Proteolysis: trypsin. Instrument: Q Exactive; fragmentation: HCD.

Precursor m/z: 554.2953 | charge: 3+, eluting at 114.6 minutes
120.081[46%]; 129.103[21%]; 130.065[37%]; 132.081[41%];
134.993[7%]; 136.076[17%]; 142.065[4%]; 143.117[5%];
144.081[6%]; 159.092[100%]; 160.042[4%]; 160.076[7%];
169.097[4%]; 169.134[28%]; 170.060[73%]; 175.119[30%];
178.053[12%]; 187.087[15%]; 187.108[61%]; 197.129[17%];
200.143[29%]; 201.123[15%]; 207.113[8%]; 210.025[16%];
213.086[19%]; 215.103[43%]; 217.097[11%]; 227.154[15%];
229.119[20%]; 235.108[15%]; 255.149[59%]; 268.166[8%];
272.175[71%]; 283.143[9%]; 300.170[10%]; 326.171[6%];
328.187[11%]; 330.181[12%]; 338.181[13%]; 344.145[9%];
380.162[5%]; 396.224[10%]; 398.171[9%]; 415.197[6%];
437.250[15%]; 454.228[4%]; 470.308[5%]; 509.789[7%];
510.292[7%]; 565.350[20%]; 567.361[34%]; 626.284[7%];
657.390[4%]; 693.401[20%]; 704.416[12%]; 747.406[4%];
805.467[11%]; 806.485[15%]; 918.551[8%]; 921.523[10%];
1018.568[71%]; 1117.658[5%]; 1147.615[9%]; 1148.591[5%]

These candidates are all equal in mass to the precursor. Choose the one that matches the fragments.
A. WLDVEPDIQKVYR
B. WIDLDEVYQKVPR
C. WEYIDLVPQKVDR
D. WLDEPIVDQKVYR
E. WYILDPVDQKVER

Candidate A, WLDVEPDIQKVYR.

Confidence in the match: 99%
Explained peaks: imm. W at 159.092; y8 at 1018.568; a2 at 272.175; y1 at 175.119; y5 at 693.401; y4 at 565.350; imm. Y at 136.076; y3 at 437.250; y6 at 806.485; y2 at 338.181; internal LDV at 328.187; b2 at 300.170; y7 at 921.523; internal DVE at 344.145; y9 at 1147.615; y8^2 13C at 510.292; y8^2 at 509.789; internal VEP at 326.171; b3 at 415.197; internal PDIQ at 454.228